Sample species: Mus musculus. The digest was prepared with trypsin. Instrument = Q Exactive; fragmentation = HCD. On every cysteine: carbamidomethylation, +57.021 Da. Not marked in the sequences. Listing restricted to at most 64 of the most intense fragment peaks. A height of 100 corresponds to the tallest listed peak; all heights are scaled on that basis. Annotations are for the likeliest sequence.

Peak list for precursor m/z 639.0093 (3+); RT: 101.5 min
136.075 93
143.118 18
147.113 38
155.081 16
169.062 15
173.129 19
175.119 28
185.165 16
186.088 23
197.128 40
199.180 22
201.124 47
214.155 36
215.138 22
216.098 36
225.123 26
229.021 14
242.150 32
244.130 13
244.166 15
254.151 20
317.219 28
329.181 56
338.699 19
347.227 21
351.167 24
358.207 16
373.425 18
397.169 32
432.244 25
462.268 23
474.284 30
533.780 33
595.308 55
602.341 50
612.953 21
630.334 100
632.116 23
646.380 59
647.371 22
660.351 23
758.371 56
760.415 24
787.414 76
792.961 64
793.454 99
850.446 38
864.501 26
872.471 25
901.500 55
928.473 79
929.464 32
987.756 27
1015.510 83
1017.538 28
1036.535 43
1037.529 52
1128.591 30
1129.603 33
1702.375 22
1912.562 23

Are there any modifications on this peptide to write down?
No, nothing to report.

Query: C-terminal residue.
Residue: lysine (K).

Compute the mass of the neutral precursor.
M = (m/z − 1.00728) × 3 = 1914.006 Da.

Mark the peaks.
y1 = 147.11, y3 = 317.22, y4 = 432.24, y5 = 595.31, y6 = 758.37, y8 = 928.47, y9 = 1015.51, y10 = 1128.59, b4 = 474.28, b5 = 602.34, b7 = 787.41, internal QLS = 329.18, immonium Y = 136.08, y10 isotope = 1129.60

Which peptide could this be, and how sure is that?
GRLFQGQLSGLYYDGLK
Confidence in the match: almost certain
Alternatives: -

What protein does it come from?
Neurexin-3 (Nrxn3, Q6P9K9), residues 1256 to 1272 (shared; other genes: 1).